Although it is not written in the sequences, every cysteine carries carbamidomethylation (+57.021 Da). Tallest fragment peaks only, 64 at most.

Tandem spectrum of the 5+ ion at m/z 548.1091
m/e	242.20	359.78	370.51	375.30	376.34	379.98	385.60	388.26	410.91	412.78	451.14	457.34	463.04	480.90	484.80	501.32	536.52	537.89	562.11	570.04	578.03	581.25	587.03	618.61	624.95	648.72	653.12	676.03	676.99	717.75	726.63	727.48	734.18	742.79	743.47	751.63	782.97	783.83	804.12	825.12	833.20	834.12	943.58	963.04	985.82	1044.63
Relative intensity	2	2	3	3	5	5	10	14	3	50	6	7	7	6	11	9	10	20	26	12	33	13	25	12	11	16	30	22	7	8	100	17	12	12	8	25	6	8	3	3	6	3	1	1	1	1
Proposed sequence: KISKEELDQTLTDLHKENLLLQK
Conf.: almost certain, 99%
Lower-ranked matches: -
Mods: none; Calculated monoisotopic mass: 2735.5069 Da; Precursor error: +0.8 ppm; Share of listed intensity explained: 54%; Bonds covered: 11 of 22; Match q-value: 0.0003; Protein: 5-methyltetrahydropteroyltriglutamate--homocysteine methyltransferase (metE, A6QE38); Location: 31-53; Organism: Staphylococcus aureus; Observed mass: 2735.509 Da; Stretches of unproven order: K1-I2, S3-K4, E5-D8, H15-L19, L21-K23
Peak annotations: 242.20 (b2+); 388.26 (y3+); 451.14 (y11+++); 457.34 (b4+); 484.80 (y12+++); 501.32 (y4+); 536.52 (b9++); 562.11 (y9++); 578.03 (b10-H2O++); 587.03 (b10++); 618.61 (y10++); 676.03 (y11++); 726.63 (y12++); 742.79 (b13-H2O++ or b13-NH3++); 751.63 (b13++); 782.97 (y13++); 943.58 (b8+)

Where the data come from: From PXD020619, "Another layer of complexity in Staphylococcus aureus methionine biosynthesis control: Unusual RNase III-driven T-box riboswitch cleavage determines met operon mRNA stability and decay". The specimen is from Staphylococcus aureus subsp. aureus str. Newman. Sample details: strain: Newman; material: cells; medium: chemically defined medium without methionine; treatment: methionine addition after methionine deprivation; dose: 10 mM methionine. Cleaved with trypsin. Fragment masses are of low resolution, good to about 0.5 m/z.